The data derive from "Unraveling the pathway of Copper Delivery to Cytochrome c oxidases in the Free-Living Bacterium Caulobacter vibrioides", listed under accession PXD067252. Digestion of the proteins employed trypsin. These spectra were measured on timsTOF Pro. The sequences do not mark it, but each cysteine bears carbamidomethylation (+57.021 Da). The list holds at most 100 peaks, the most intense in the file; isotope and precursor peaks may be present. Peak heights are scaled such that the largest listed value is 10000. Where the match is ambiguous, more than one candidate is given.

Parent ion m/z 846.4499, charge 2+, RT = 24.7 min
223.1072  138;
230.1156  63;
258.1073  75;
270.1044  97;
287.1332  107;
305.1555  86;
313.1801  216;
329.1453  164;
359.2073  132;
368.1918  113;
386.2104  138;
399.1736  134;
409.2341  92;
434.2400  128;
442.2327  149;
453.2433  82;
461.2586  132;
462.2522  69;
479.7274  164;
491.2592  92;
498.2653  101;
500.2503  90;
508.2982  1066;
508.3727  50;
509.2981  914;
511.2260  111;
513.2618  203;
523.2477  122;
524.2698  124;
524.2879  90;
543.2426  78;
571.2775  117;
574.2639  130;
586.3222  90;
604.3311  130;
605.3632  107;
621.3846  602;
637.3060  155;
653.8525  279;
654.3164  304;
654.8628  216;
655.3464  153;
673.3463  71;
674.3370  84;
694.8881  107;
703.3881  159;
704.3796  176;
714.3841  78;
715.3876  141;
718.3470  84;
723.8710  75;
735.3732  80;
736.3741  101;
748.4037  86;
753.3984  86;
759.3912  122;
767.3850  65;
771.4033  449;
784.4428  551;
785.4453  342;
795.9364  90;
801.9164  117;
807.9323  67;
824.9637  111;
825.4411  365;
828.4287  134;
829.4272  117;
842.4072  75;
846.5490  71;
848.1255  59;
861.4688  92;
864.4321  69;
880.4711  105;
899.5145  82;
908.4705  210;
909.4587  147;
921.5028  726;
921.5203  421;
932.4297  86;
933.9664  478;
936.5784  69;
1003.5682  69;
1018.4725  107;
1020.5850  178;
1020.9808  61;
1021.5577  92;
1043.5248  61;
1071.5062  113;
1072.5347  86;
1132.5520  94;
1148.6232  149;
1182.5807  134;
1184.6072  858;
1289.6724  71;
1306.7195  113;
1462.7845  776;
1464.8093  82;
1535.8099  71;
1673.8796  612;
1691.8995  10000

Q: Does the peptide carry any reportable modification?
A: Nope.

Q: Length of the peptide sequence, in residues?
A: Residue count: 15.

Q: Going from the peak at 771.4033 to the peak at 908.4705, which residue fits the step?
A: Here the gap is 137.0672, a match for histidine (H) with its residue mass of 137.0589.

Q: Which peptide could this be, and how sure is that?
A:
  TQGVGTQVHYIPVHR (confident)

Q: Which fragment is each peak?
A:
  230.1156 b2
  270.1044 b3-NH3
  287.1332 b3
  368.1918 b4-H2O
  386.2104 b4
  461.2586 y7²⁺
  508.2982 y4
  621.3846 y5
  653.8525 y11²⁺
  654.3164 b7-H2O
  694.8881 y12-NH3²⁺
  703.3881 y12²⁺
  753.3984 b8-H2O
  759.3912 b14²⁺
  771.4033 b8
  784.4428 y6
  785.4453 y6 13C
  795.9364 y14²⁺
  908.4705 b9
  921.5028 y7
  1020.5850 y8
  1043.5248 a10
  1071.5062 b10
  1148.6232 y9
  1184.6072 b11
  1289.6724 y11-NH3
  1306.7195 y11
  1462.7845 y13
  1691.8995 precursor

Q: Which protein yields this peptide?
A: WecE-family cell wall biogenesis enzyme (CCNA_00234, A0A0H3C5G4), residues 323 to 337.